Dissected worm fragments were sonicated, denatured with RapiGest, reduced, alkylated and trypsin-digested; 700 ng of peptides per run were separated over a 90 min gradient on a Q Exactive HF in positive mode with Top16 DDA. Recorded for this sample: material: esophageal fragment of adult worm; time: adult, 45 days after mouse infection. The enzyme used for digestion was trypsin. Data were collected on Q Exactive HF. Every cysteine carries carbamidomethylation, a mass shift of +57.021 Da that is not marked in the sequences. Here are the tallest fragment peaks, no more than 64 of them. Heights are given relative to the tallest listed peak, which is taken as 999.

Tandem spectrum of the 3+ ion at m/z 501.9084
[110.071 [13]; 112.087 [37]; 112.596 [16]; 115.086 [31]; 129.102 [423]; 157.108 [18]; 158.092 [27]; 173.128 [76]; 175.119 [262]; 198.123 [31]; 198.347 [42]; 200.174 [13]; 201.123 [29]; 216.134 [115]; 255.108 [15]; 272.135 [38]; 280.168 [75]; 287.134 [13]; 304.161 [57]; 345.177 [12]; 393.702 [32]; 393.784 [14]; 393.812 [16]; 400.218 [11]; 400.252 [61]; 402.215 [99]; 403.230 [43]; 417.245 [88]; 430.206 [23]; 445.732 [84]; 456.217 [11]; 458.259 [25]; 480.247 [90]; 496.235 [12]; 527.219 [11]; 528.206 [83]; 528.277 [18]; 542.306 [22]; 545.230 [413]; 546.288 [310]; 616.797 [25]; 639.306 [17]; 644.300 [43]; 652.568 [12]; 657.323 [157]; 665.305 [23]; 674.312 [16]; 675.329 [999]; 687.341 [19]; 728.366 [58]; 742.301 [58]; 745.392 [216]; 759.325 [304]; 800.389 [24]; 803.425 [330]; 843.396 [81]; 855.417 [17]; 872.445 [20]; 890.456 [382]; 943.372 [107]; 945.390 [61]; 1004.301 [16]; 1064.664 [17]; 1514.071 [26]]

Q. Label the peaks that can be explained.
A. 175.119 y1, 304.161 y2, 403.230 y3, 280.168 y4(2+), 745.392 y6, 480.247 y8(2+), 616.797 y11(2+), 674.312 y12(2+), 272.135 b2, 430.206 b4, 545.230 b5, 644.300 b6, 759.325 b7, 945.390 b9, 665.305 b12(2+), 157.108 y1-H2O, 158.092 y1-NH3, 287.134 y2-NH3, 542.306 y4-NH3, 657.323 y5-NH3, 728.366 y6-NH3, 843.396 y7-NH3, 255.108 b2-NH3, 527.219 b5-H2O, 528.206 b5-NH3, 742.301 b7-NH3, 496.235 parent-NH3(3+), 112.087 immonium R-NH3

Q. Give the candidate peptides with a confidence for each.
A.
- RDGTDVDADRVER (confidence 0.99)
Looks chimeric with: LSKEEIER, charge 2, m/z 502.27; its peaks: 201.123 b2, 417.245 y3, 458.259 b4, 546.288 y4, 675.329 y5, 803.425 y6, 890.456 y7